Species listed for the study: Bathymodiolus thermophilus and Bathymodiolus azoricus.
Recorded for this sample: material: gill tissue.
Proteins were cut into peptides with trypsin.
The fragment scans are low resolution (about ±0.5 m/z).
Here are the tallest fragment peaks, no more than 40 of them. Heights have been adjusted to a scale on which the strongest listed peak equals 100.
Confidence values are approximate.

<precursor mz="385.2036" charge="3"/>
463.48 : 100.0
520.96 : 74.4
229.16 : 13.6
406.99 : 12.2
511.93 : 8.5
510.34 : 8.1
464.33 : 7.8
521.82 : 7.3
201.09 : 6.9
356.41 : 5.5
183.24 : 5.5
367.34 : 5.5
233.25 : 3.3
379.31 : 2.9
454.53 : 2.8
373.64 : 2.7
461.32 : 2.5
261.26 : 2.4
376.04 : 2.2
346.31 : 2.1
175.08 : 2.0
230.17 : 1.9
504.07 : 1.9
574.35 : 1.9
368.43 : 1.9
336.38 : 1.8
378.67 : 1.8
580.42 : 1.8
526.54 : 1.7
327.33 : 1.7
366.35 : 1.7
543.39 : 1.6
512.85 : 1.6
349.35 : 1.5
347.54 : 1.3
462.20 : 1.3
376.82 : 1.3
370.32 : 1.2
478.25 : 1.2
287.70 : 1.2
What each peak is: 463.48 is y8^2 | 520.96 is y9^2 | 229.16 is b2 | 406.99 is y7^2 | 511.93 is y9-18^2 | 201.09 is a2 | 356.41 is y6^2 | 461.32 is y4 | 346.31 is y3
Best hit: LDLTHIDNGR
ID confidence: near certain, 99%
Molecular formula: C48H80N16O17
Backbone bonds with an ion: 6 of 9
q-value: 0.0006
Precursor neutral mass: 1152.589 Da